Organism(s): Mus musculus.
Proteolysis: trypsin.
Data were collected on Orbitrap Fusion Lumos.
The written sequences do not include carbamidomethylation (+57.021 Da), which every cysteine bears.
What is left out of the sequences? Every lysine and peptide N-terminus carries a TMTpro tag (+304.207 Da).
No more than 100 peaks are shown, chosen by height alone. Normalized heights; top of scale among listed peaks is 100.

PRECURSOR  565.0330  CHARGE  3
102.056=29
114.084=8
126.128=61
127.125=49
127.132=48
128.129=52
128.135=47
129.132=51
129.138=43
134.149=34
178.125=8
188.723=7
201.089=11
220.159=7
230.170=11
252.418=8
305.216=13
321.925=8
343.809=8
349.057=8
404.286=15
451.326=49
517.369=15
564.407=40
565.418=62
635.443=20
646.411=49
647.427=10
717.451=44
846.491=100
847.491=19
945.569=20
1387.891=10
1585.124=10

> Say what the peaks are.
451.33,y1
635.44,y3
404.29,b1
517.37,b2
646.41,b3
717.45,b4
846.49,b5
945.57,b6
201.09,int. EA
102.06,immonium E
305.22,cleaved tag
126.13,reporter ion
127.13,reporter ion
127.13,reporter ion
128.13,reporter ion
128.14,reporter ion
129.13,reporter ion
129.14,reporter ion
134.15,reporter ion
847.49,b5 isotope

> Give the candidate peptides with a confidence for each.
{"VLEAEVLALK": "confident, 99%"}

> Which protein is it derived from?
Merlin (Nf2, P46662), residues 430 to 439.

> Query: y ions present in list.
y1 and y3.

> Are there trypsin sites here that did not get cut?
Zero missed sites.

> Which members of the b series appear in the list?
b1, b2, b3, b4, b5 and b6.